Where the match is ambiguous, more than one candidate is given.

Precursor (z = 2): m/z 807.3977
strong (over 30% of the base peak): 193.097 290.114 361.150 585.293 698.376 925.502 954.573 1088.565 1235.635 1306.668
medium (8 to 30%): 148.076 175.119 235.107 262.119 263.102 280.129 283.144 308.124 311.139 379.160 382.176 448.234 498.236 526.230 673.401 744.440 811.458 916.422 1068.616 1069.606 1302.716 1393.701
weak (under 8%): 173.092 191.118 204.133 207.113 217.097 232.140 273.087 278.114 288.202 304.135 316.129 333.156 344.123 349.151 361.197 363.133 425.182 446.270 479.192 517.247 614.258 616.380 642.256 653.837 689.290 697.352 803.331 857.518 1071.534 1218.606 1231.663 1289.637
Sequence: (+57.02)-YSAFYNLLHC(+57.02)LR [90%]
Mods: carbamidomethylation on the N-terminus and carbamidomethylation on C10
Formula: C74H108N20O19S
Calculated mass: 1612.7820 Da
Mass error: -0.7 ppm
Share of listed intensity explained: 70%
Cleavages seen: 11 of 11
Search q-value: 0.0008
Order not fixed by the main ion series: none
Peak labels:
175.119	y1
193.097	a1
278.114	YN internal
280.129	a2
283.144	FY-CO internal
288.202	y2
290.114	b2-H2O
308.124	b2
311.139	FY internal
361.150	b3-H2O
379.160	b3
382.176	AFY internal
425.182	FYN internal
448.234	y3
498.236	a4
526.230	b4
585.293	y4
653.837	y10++
689.290	b5
697.352	y11++
698.376	y5
803.331	b6
811.458	y6
916.422	b7
925.502	y7
1071.534	y8-NH3
1088.565	y8
1218.606	y9-NH3
1235.635	y9
1289.637	y10-NH3
1306.668	y10
1393.701	y11

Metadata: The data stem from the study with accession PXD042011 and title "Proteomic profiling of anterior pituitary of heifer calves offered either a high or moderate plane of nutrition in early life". The biological source of the sample is Bos taurus. Experimental condition: material: anterior pituitary; time: 21 weeks of age. Digestion of the proteins employed trypsin. Setup: Q Exactive HF, HCD.